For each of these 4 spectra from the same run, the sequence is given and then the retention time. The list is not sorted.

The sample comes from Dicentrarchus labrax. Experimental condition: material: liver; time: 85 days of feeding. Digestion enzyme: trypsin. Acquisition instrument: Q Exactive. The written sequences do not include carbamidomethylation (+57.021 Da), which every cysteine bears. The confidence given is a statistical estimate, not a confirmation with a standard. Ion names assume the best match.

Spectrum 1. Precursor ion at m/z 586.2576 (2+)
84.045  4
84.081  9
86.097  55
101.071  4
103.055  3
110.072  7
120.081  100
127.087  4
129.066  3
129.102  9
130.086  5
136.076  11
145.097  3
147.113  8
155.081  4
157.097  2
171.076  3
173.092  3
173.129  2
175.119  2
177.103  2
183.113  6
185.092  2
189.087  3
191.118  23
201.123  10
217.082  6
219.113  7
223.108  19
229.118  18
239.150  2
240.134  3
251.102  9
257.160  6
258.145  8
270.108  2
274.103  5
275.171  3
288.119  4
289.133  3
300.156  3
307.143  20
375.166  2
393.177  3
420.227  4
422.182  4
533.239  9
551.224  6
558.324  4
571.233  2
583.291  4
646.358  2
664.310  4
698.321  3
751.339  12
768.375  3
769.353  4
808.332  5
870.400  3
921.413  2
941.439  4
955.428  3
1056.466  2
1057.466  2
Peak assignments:
175.12	y1 +R
422.18	y3 +SC
551.22	y4 +E
664.31	y5 +I
751.34	y6 +S
955.43	y8 +GF
217.08	b2 +TD
274.10	b3 +G
189.09	a2
173.13	int(SI-CO)
183.11	int(SI-H2O)
201.12	int(SI)
84.05	imm. E-H2O
86.10	imm. L/I
120.08	imm. F
Candidate peptides: {"TDGFSIESCR": "confident"}
Eluted at 49.9 min

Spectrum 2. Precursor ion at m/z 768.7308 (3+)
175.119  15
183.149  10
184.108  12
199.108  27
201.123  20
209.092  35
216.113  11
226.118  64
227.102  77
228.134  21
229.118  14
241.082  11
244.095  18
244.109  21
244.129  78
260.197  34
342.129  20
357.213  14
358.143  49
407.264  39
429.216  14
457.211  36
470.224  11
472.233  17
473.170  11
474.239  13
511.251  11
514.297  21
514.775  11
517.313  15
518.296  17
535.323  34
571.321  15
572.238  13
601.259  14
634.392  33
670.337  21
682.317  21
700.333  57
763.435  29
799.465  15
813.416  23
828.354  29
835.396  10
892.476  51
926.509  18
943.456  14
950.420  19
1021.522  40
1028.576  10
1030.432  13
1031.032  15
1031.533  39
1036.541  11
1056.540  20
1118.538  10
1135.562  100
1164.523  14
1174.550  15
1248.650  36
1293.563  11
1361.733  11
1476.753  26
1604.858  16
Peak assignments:
260.20	y2 +LK
407.26	y3 +F
535.32	y4 +Q
634.39	y5 +V
763.44	y6 +E
892.48	y7 +E
1021.52	y8 +E
1135.56	y9 +N
1248.65	y10 +I
1361.73	y11 +I
1476.75	y12 +D
1604.86	y13 +K
1031.03	y17++
244.13	b2 +KD
470.22	b4 +PE
601.26	b5 +M
700.33	b6 +V
943.46	b8 +KD
472.23	b8++
1056.54	b9 +I
517.31	y4-H2O
518.30	y4-NH3
1118.54	y9-NH3
226.12	b2-H2O
227.10	b2-NH3
682.32	b6-H2O
201.12	int(DI-CO)
228.13	int(IN)
229.12	int(DI)
244.10	int(NE)
342.13	int(DPE)
357.21	int(KDI)
358.14	int(PEM)
457.21	int(PEMV)
473.17	int(DPEM)
474.24	int(MVKD)
Candidate peptides: {"KDPEMVKDIINEEEVQFLK": "confident"}
Eluted at 113.3 min

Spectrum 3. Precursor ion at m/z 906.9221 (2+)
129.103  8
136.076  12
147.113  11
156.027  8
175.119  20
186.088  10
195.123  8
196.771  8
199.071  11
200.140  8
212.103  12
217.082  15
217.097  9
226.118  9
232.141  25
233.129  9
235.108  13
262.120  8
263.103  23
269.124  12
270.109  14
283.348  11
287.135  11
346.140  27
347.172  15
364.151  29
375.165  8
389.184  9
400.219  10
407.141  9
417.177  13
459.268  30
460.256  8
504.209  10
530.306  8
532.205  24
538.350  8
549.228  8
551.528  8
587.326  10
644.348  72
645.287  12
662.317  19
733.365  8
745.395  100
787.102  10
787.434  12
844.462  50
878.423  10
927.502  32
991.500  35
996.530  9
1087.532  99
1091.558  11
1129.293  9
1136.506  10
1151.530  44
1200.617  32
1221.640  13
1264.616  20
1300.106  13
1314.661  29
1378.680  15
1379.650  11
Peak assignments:
175.12	y1 +R
232.14	y2 +G
459.27	y4 +NL
530.31	y5 +A
587.33	y6 +G
644.35	y7 +G
745.40	y8 +T
844.46	y9 +V
991.50	y10 +M(ox)
1151.53	y11 +C
1264.62	y12 +L
263.10	b2 +FD
364.15	b3 +T
549.23	b5 +AN
662.32	b6 +L
927.50	y10-CH4SO
1087.53	y11-CH4SO
1200.62	y12-CH4SO
1314.66	y13-CH4SO
346.14	b3-H2O
417.18	b4-H2O
532.21	b5-NH3
645.29	b6-NH3
235.11	a2
186.09	int(AN)
199.07	int(DT-H2O)
217.08	int(DT)
269.12	int(TAN-H2O)
287.14	int(TAN)
400.22	int(TANL)
407.14	int(CM(ox)V)
Candidate peptides: {"FDTANLCM(ox)VTGGANLGR": "confident"}
Eluted at 86.9 min

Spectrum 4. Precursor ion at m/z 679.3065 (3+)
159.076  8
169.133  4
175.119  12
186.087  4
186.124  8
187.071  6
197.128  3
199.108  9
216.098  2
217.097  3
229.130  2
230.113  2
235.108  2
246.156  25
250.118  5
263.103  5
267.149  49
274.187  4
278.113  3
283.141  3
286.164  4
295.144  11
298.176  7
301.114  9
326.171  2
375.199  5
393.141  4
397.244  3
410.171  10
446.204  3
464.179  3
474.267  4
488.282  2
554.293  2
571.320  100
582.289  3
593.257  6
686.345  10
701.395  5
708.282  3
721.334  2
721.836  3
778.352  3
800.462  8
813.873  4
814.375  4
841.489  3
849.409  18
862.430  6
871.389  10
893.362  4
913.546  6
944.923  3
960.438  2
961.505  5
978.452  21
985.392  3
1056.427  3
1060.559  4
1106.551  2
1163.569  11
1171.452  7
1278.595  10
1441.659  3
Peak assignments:
175.12	y1 +R
246.16	y2 +A
375.20	y3 +E
474.27	y4 +V
571.32	y5 +P
286.16	y5++
686.35	y6 +D
849.41	y7 +Y
978.45	y8 +E
1106.55	y9 +K
1163.57	y10 +G
582.29	y10++
1278.60	y11 +D
1441.66	y12 +Y
721.33	y12++
778.35	y13++ +N
813.87	y14++ +A
871.39	y15++ +D
944.92	y16++ +F
295.14	b2 +FF
410.17	b3 +D
229.13	y2-NH3
554.29	y5-NH3
960.44	y8-H2O
267.15	a2
159.08	int(DA-CO)
169.13	int(PV-CO)
186.09	int(AN)
186.12	int(GK)
187.07	int(DA)
197.13	int(PV)
235.11	int(FD-CO)
250.12	int(NY-CO)
263.10	int(FD)
278.11	int(NY)
301.11	int(DAN)
326.17	int(PVE)
393.14	int(NYD)
464.18	int(DANY)
721.84	y12++ isotope
814.38	y14++ isotope
Candidate peptides: {"FFDANYDGKEYDPVEAR": "confident"}
Eluted at 76.6 min